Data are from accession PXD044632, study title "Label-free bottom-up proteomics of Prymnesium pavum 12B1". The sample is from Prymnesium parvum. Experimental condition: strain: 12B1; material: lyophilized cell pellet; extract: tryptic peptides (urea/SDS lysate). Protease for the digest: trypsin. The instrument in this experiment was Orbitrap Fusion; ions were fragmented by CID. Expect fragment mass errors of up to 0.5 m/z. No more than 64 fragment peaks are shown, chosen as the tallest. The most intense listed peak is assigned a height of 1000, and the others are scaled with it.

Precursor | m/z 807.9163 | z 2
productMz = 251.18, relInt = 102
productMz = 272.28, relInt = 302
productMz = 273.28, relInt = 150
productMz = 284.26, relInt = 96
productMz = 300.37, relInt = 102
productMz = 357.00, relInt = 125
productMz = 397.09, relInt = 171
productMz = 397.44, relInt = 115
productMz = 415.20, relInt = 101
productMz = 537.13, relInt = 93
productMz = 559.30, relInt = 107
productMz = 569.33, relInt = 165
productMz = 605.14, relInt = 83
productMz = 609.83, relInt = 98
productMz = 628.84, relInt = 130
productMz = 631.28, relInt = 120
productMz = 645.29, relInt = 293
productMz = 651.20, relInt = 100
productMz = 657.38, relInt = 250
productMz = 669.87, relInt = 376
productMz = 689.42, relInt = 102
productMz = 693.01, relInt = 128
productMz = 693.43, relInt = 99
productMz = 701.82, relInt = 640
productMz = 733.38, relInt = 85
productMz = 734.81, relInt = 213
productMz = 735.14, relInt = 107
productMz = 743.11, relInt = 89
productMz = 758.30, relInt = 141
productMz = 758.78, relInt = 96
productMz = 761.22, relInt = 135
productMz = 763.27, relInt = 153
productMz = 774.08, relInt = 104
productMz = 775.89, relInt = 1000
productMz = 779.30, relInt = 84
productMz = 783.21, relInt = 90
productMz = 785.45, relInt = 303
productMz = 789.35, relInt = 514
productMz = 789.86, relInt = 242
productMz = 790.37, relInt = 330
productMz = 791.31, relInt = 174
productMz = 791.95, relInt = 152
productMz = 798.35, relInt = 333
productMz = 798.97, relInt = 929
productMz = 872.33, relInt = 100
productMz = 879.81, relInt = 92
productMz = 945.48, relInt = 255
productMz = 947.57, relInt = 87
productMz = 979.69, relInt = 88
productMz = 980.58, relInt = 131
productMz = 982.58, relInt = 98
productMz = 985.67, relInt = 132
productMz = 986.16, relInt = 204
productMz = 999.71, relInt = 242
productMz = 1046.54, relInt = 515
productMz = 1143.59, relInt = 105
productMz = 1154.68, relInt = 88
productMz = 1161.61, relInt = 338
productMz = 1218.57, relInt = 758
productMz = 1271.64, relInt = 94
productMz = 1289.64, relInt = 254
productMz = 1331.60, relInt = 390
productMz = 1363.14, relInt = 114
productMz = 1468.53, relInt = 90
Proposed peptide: VLLAGDTC[Carbamidomethyl]QM[Oxidation]IIHK
How sure: very high, 99%
Calculated mass: 1613.8269 Da
Explained intensity: 42%
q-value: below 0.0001
Precursor neutral mass: 1613.818 Da
Assignments: 798.97 precursor-H2O 2+, 1218.57 y10, 701.82 y12 2+, 1046.54 y8, 1331.60 b12, 1161.61 y9, 785.45 y6, 645.29 y11 2+, 945.48 y7, 1289.64 y11, 657.38 y5, 569.33 b6, 758.30 y13 2+, 397.44 y3 or b4, 609.83 y10 2+, 284.26 y2, 1271.64 y11-H2O